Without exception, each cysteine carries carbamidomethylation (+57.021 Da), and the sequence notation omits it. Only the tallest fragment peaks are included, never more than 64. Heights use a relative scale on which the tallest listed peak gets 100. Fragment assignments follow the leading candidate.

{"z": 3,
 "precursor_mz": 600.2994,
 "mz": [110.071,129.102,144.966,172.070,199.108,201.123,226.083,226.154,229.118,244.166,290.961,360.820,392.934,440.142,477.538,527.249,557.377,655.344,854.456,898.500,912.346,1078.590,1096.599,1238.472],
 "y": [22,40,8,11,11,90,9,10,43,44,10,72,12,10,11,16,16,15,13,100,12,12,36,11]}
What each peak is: 129.102 = y1-H2O, 172.070 = int. NG, 199.108 = int. TP, 201.123 = a2, 226.154 = y2-H2O, 229.118 = b2, 244.166 = y2, 527.249 = int. PEDGK, 557.377 = y5, 655.344 = int. PEDGKK, 898.500 = y8, 1078.590 = y10-H2O, 1096.599 = y10
Sequences that fit:
1. VENGDSTPTPEDGKKPK | 90%
Modified residues: none | Formula: C75H123N21O30 | Mass error: +1.1 ppm | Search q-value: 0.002 | Stretches of unproven order: V1-E2, N3-T7, P8-T9, P10-D12, G13-K15, P16-K17

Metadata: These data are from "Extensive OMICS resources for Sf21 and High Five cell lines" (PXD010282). Organisms in this study: Spodoptera frugiperda and Trichoplusia ni. The sample: strain: Sf21; material: cells; extract: tryptic peptides, high pH reversed-phase prefractionated; method: MaxQuant Andromeda peak list, HCD FTMS. Protease: trypsin. Charge deconvolution was applied to those fragments whose charge was readable.